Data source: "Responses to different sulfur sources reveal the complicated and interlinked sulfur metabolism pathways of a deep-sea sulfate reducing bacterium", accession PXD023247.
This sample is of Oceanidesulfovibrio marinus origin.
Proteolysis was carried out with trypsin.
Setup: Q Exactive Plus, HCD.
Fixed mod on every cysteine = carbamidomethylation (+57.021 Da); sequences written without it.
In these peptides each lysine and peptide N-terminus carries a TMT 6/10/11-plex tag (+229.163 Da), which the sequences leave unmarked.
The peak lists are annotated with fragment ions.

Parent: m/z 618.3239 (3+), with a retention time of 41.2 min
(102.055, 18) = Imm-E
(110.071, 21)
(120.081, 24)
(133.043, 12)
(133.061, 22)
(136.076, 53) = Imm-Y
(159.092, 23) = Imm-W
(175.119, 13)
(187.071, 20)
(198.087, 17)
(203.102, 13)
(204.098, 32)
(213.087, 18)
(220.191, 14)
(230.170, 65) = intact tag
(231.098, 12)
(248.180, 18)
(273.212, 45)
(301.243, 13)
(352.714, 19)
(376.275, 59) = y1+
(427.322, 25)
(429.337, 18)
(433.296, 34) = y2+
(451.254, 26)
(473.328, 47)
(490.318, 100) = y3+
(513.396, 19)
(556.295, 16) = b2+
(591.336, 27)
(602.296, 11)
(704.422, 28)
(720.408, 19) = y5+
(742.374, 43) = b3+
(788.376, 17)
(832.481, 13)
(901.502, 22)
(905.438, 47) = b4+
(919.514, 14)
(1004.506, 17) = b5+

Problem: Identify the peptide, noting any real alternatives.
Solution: YYWYVETEGGK, very high

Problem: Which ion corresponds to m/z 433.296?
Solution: The identity of the m/z 433.296 peak is y2+: the last 2 residues (GK), charge 1+.

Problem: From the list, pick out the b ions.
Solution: b2, b3, b4 and b5.

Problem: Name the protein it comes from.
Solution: Uncharacterized protein (E8L03_00555, A0ABX6NCG7), residues 120 to 130; number of other genes with the same peptide: 1.

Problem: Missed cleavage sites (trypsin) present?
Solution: Zero.